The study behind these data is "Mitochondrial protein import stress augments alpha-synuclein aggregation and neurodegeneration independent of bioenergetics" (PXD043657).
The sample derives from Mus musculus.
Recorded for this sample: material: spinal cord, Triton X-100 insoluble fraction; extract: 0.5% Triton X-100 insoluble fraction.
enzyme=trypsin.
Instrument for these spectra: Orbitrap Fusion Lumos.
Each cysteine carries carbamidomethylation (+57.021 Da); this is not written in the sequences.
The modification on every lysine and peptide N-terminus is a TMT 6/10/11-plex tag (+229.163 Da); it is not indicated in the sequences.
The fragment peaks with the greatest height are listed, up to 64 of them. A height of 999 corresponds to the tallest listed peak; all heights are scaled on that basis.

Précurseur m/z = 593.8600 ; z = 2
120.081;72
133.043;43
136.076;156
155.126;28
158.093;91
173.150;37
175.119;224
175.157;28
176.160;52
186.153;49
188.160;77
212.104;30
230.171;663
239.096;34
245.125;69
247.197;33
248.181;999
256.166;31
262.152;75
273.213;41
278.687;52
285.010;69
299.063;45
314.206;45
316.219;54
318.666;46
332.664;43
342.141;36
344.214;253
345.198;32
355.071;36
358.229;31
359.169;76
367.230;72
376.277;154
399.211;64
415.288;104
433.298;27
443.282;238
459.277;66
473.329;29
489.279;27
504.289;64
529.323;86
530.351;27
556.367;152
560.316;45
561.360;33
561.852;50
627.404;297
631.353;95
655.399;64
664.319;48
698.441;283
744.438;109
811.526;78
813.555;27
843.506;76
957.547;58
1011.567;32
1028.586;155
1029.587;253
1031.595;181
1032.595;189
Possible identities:
1. NVIAALNSR (99%)
Modifications: only the fixed ones
Calculated mass: 1185.7033 Da
Mass error: +1.8 ppm
Backbone bonds with an ion: 8 of 8
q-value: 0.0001
From protein: ER membrane protein complex subunit 1 (Emc1, Q8C7X2)
Protein positions: 62-70
Peaks accounted for: 158.093 is y1-NH3 | 175.119 is y1 | 230.171 is tag ion | 245.125 is y2-NH3 | 256.166 is IAA internal | 262.152 is y2 | 316.219 is a1 | 344.214 is b1 | 359.169 is y3-NH3 | 415.288 is a2 | 443.282 is b2 | 489.279 is y4 | 556.367 is b3 | 560.316 is y5 | 627.404 is b4 | 631.353 is y6 | 698.441 is b5 | 744.438 is y7 | 811.526 is b6 | 843.506 is y8